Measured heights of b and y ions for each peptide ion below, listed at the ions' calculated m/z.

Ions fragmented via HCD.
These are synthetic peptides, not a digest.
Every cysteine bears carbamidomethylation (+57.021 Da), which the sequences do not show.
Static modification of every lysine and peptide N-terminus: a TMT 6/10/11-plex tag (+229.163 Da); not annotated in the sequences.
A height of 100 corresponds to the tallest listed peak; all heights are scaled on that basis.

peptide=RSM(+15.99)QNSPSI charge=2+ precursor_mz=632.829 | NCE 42
132.102 7 y(1)
219.134 44 y(2)
316.187 100 y(3)
374.702 4 b(4)++
386.271 14 b(1)
403.219 16 y(4)
431.724 27 b(5)++
473.303 7 b(2)
475.240 22 b(6)++
567.282 6 b(8)++
620.339 4 b(3)
748.397 3 b(4)
862.440 5 b(5)
949.472 4 b(6)
1046.525 13 b(7)

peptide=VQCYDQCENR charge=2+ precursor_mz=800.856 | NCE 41
175.119 68 y(1)
289.162 65 y(2)
329.239 72 b(1)
418.204 14 y(3)
457.297 50 b(2)
578.235 15 y(4)
617.328 43 b(3)
706.294 100 y(5)
780.391 21 b(4)
821.321 16 y(6)
895.418 68 b(5)
984.384 11 y(7)
1023.477 21 b(6)
1144.415 17 y(8)
1272.473 21 y(9)

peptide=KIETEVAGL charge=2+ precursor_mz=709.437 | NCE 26
132.102 4 y(1)
189.123 7 y(2)
260.160 4 y(3)
359.229 2 y(4)
465.805 5 b(4)++
530.326 65 b(5)++
579.860 85 b(6)++
587.428 4 b(1)
615.379 100 b(7)++
643.890 41 b(8)++
829.555 3 b(3)
930.602 1 b(4)
1059.645 6 b(5)
1158.714 4 b(6)
1229.751 2 b(7)

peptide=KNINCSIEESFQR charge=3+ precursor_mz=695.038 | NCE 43
175.119 100 y(1)
294.218 33 b(1)++
303.178 18 y(2)
351.239 87 b(2)++
398.185 4 y(6)++
407.781 31 b(3)++
450.246 13 y(3)
464.803 58 b(4)++
537.278 58 y(4)
544.818 47 b(5)++
587.428 12 b(1)
588.334 67 b(6)++
644.876 19 b(7)++
666.321 31 y(5)
701.471 18 b(2)
709.397 24 b(8)++
773.919 8 b(9)++
795.363 23 y(6)
814.555 3 b(3)
817.435 2 b(10)++
908.447 11 y(7)
928.598 8 b(4)
954.998 2 b(12)++
995.479 13 y(8)
1088.629 2 b(5)
1155.510 9 y(9)
1175.661 3 b(6)
1269.553 8 y(10)
1382.637 2 y(11)
1496.680 4 y(12)

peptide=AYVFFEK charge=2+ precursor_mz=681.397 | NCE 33
301.207 100 b(1)
376.276 70 y(1)
464.271 99 b(2)
505.318 42 y(2)
563.339 96 b(3)
652.387 64 y(3)
710.407 55 b(4)
799.455 89 y(4)
857.476 21 b(5)
898.524 41 y(5)
986.518 21 b(6)
1061.587 40 y(6)

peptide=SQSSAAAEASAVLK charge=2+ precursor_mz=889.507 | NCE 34
317.202 28 b(1)
376.276 100 y(1)
445.261 31 b(2)
489.360 71 y(2)
532.293 25 b(3)
588.428 28 y(3)
619.325 29 b(4)
659.465 19 y(4)
690.362 40 b(5)
746.497 27 y(5)
761.399 44 b(6)
817.534 33 y(6)
832.436 32 b(7)
946.577 19 y(7)
961.479 34 b(8)
1017.614 23 y(8)
1032.516 20 b(9)
1088.651 17 y(9)
1119.548 13 b(10)
1159.688 9 y(10)
1190.585 15 b(11)
1246.720 7 y(11)
1289.653 20 b(12)
1333.752 9 y(12)
1402.738 10 b(13)
1461.811 3 y(13)

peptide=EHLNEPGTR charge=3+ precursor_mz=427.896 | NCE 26
175.119 7 y(1)
215.624 22 y(4)++
248.639 18 b(2)++
305.182 17 b(3)++
333.188 12 y(3)
359.213 9 b(1)
362.203 71 b(4)++
393.709 2 y(7)++
426.724 58 b(5)++
430.241 100 y(4)
475.251 2 b(6)++
496.272 90 b(2)
559.283 21 y(5)
609.356 13 b(3)
673.326 50 y(6)
723.399 6 b(4)
786.410 2 y(7)
852.441 6 b(5)

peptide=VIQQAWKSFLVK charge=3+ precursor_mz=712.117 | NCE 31
329.239 80 b(1)
376.276 63 y(1)
442.323 42 b(2)
475.344 41 y(2)
570.381 26 b(3)
588.428 37 y(3)
590.397 32 y(6)++
656.911 100 b(7)++
683.437 47 y(7)++
698.440 23 b(4)
700.427 42 b(8)++
718.955 32 y(8)++
735.497 24 y(4)
769.477 24 b(5)
773.961 44 b(9)++
782.984 28 y(9)++
822.529 50 y(5)
830.503 51 b(10)++
847.014 49 y(10)++
880.037 44 b(11)++
903.556 89 y(11)++
955.556 9 b(6)
1365.866 3 y(7)

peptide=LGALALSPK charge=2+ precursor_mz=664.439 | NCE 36
343.254 27 b(1)
376.276 17 y(1)
400.276 18 b(2)
471.313 42 b(3)
473.328 100 y(2)
560.361 48 y(3)
584.397 42 b(4)
673.445 23 y(4)
744.482 29 y(5)
768.518 42 b(6)
855.550 44 b(7)
857.566 14 y(6)
928.603 6 y(7)
985.624 25 y(8)

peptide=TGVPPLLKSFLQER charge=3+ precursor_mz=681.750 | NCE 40
175.119 38 y(1)
304.162 4 y(2)
331.218 13 b(1)
388.239 50 b(2)
432.220 5 y(3)
487.308 100 b(3)
545.304 5 y(4)
568.835 4 y(7)++
584.361 2 b(4)
625.377 5 y(8)++
632.923 8 b(8)++
676.439 10 b(9)++
681.413 5 b(5)
692.373 6 y(5)
730.445 23 y(10)++
749.974 9 b(10)++
778.972 80 y(11)++
794.497 7 b(6)
806.516 5 b(11)++
828.506 2 y(12)++
857.017 4 y(13)++
870.545 3 b(12)++
935.066 6 b(13)++
1136.662 7 y(7)
1249.747 6 y(8)
1362.831 3 y(9)
1459.883 11 y(10)
1556.936 17 y(11)
1713.026 1 y(13)

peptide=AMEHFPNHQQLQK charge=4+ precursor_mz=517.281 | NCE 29
349.678 100 b(4)++
376.276 38 y(1)
423.212 29 b(5)++
441.215 21 b(9)+++
483.901 42 b(10)+++
504.334 46 y(2)
505.801 17 y(6)++
521.596 8 b(11)+++
528.760 8 b(7)++
561.290 42 b(3)
597.290 17 b(8)++
611.349 79 y(8)++
617.418 25 y(3)
661.319 12 b(9)++
684.883 17 y(9)++
698.349 25 b(4)
725.348 8 b(10)++
745.477 8 y(4)

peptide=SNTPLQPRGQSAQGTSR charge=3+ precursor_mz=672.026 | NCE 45
175.119 48 y(1)
262.151 9 y(2)
317.202 16 b(1)
363.199 2 y(3)
420.220 12 y(4)
431.245 34 b(2)
532.293 100 b(3)
548.279 6 y(5)
562.325 2 b(8)++
572.794 7 y(11)++
619.316 14 y(6)
629.346 4 b(4)
654.865 6 b(10)++
698.381 13 b(11)++
706.348 11 y(7)
733.899 7 b(12)++
741.892 13 y(14)++
742.430 32 b(5)
792.416 3 y(15)++
797.929 4 b(13)++
826.439 6 b(14)++
834.406 7 y(8)
849.438 4 y(16)++
870.488 16 b(6)
891.428 30 y(9)
920.479 7 b(16)++
1466.791 6 b(12)